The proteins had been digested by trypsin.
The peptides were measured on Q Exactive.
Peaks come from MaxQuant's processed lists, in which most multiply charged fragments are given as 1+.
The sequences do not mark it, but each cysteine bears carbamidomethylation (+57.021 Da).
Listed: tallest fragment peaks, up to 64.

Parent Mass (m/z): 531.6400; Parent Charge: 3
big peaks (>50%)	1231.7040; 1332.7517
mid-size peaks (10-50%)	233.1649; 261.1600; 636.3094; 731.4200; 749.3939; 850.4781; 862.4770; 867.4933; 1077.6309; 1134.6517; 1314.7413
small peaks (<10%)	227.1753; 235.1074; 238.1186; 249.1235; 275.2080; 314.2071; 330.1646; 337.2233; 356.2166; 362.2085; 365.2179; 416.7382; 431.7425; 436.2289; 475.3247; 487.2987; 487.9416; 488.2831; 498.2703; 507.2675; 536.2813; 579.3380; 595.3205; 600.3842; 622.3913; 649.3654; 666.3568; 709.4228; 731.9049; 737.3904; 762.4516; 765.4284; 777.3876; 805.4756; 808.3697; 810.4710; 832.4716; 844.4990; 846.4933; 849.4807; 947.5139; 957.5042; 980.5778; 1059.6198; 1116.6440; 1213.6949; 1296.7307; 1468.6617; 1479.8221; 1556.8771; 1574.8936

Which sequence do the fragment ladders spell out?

From precursor m/z 531.6400 and charge 3+, the neutral mass comes to 1591.898 Da.

Starting from water plus a proton (19.018), the y series reads from the C-terminus:
y2 275.2080: +256.1902 = perhaps K + K
y4 475.3247: +200.1167 = a mass that would fit L/I + S, or T + V
y5 622.3913: +147.0666 = F
y6 709.4228: +87.0315 = S
y7 810.4710: +101.0482 = T
y8 867.4933: +57.0223 = G
y9 980.5778: +113.0845 = L/I
y10 1077.6309: +97.0531 = P
y11 1134.6517: +57.0208 = G
y12 1231.7040: +97.0523 = P
y13 1332.7517: +101.0477 = T
y14 1479.8221: +147.0704 = F
MH+ - last y ion: 113.08 = L/I

b ions read from the N-terminal end; the starting point is a proton (1.007):
b2 261.1600: +260.1527 = a mass that would fit F + L/I
b3 362.2085: +101.0485 = T

From these steps alone: LFTPGPLGTSF[200.1167 Da][256.1902 Da]. Mass does not tell L from I, so L stands for either.

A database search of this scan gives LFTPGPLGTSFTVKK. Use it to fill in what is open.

200.1167 = TV (calculated 200.116)
256.1902 = KK (calculated 256.190)
Peptide mass: 1591.897 Da (calculated).

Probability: 99%
Peaks accounted for:
1231.7040	y12
1332.7517	y13
1134.6517	y11
233.1649	a2
1314.7413	y13-H2O
261.1600	b2
1077.6309	y10
867.4933	y8
709.4228	y6
1213.6949	y12-H2O
362.2085	b3
1059.6198	y10-H2O
475.3247	y4
622.3913	y5
810.4710	y7
275.2080	y2
249.1235	internal-FT
731.9049	y14-NH3++
980.5778	y9
498.2703	b5-H2O
1479.8221	y14
1116.6440	y11-H2O
849.4807	y8-H2O
765.4284	b8-H2O
235.1074	internal-SF
365.2179	internal-PGPL
595.3205	b6-H2O